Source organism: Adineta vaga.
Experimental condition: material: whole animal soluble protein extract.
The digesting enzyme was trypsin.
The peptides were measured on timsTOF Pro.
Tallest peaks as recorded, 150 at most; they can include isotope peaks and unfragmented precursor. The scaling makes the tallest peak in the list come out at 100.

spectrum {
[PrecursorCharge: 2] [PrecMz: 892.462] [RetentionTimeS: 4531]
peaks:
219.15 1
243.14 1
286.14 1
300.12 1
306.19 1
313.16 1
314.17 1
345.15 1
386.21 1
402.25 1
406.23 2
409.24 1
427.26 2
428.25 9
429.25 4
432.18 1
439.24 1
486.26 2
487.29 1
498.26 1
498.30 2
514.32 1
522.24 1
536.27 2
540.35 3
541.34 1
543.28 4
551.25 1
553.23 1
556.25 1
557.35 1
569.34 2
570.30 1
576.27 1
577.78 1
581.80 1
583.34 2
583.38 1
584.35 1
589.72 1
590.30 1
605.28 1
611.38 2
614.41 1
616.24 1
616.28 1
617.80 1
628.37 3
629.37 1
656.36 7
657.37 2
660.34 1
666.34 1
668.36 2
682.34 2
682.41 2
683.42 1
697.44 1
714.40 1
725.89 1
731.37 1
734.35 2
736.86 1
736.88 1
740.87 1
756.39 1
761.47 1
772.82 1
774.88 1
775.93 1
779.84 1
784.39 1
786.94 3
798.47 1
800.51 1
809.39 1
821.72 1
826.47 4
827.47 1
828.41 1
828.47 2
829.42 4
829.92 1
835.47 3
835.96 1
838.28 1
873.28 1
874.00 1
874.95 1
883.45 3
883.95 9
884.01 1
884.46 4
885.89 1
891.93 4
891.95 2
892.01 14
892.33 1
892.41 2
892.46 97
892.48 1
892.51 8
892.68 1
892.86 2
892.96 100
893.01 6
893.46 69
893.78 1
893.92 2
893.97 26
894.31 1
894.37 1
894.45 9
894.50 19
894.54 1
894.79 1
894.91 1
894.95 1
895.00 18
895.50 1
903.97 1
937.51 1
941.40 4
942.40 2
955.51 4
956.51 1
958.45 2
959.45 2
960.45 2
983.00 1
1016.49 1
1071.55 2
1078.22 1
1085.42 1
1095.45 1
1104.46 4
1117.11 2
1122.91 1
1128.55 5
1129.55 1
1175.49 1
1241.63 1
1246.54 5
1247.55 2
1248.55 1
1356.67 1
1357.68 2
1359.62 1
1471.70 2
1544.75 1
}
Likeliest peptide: KLADDLGLEFFETSAK
Probability correct: 99%
Calculated monoisotopic mass: 1782.9040 Da
Source protein: Ras-related protein Rab-3 (EDS130_LOCUS4452, A0A813SCE5)
Stretches of unproven order: L2-A3, F11-E12, T13-K16
Interpreted peaks: prec++ at 892.46, prec-NH3++ at 883.95, b4 at 428.25, b6 at 656.36, y10 at 1128.55, b5 at 543.28, prec-NH3++ isotope at 884.46, b9 at 955.51, y7 at 829.42, b8 at 826.47, prec-H2O++ at 883.45, a6 at 628.37, y4 at 406.23, y8 isotope at 959.45, b6 isotope at 657.37, y13 at 1471.70, y9++ at 536.27, y8 at 958.45, y8 2nd isotope at 960.45, y12 isotope at 1357.68, y6 at 682.34, y9 at 1071.55, y12 at 1356.67, y11 at 1241.63, a8 at 798.47, b14-H2O++ at 774.88, y15++ at 828.41, y10 isotope at 1129.55, int EFFE at 553.23, a6 isotope at 629.37, b9 isotope at 956.51, b9-H2O at 937.51, b13-H2O++ at 731.37, b8 isotope at 827.47